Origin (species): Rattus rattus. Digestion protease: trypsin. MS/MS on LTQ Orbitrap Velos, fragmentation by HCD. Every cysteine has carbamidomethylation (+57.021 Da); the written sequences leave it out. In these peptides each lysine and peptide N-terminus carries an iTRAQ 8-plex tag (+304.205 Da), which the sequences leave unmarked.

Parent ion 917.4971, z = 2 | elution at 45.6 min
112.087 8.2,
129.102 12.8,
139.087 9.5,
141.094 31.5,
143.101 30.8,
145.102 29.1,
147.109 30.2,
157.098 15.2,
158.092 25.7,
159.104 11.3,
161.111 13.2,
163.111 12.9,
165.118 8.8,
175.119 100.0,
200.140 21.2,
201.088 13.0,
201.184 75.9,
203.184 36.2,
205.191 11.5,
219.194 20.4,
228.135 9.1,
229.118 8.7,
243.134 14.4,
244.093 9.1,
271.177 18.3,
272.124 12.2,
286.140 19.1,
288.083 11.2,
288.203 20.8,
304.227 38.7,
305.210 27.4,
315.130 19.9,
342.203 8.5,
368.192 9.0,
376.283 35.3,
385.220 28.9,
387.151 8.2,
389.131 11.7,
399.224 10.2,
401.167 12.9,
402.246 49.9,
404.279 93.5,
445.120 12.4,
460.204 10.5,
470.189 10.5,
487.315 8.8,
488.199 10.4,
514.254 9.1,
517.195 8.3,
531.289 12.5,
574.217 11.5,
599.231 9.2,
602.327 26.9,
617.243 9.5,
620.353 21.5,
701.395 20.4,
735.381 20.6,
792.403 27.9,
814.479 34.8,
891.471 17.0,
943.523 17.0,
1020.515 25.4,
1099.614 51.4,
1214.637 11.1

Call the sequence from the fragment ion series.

The 2+ precursor ion, m/z 917.4971, has neutral mass 1832.980 Da.

y series, C-terminal residue first, counted from water plus a proton (19.018):
y1 175.119: +156.101 = R
y2 288.203: +113.084 = L/I
y3 402.246: +114.043 = N
y4 531.289: +129.043 = E
y5 602.327: +71.038 = A
y6 701.395: +99.068 = V
y7 814.479: +113.084 = L/I
y8 943.523: +129.044 = E
y? 1099.614: +156.091 = tentatively R, or G + V, order unknown
y? 1214.637: +115.023 = D
Last y -> MH+ (whole peptide): 619.35 = residues left unassigned

b ions: N-terminus first, starting mass one proton (1.007):
b1 404.279: +403.272 = V with the terminal +304.21
b3 620.353: +216.074 = tentatively D + T, or E + S, order unknown
b4 735.381: +115.028 = D
b5 792.403: +57.022 = G
b6 891.471: +99.068 = V
b7 1020.515: +129.044 = E

Reading, N- to C-terminus: V[216.074 Da]DGVELVAENLR (unresolved stretches are given as masses). I and L are not distinguished.

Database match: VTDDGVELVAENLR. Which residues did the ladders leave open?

216.074 Da is TD, whose residues add up to 216.075.
Its calculated mass is 1832.979 Da, and the precursor gives 1832.980.

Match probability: 99%
Fragment ions:
immonium R-NH3: 112.087
int GV-CO: 129.102
int GV: 157.098
y1-NH3: 158.092
y1: 175.119
int NL-CO: 200.140
int AE: 201.088
int NL: 228.135
int VE: 229.118
int EL: 243.134
int EN: 244.093
y2-NH3: 271.177
int DGV: 272.124
int GVE: 286.140
int DDG: 288.083
y2: 288.203
whole tag: 305.210
int AEN: 315.130
int VEL: 342.203
a1: 376.283
y3-NH3: 385.220
int DDGV: 387.151
int TDDG: 389.131
int GVEL: 399.224
int DGVE: 401.167
y3: 402.246
b1: 404.279
b2-H2O: 487.315
y4: 531.289
y5: 602.327
b3: 620.353
y6: 701.395
b4: 735.381
b5: 792.403
y7: 814.479
b6: 891.471
y8: 943.523
b7: 1020.515
y10: 1099.614
y11: 1214.637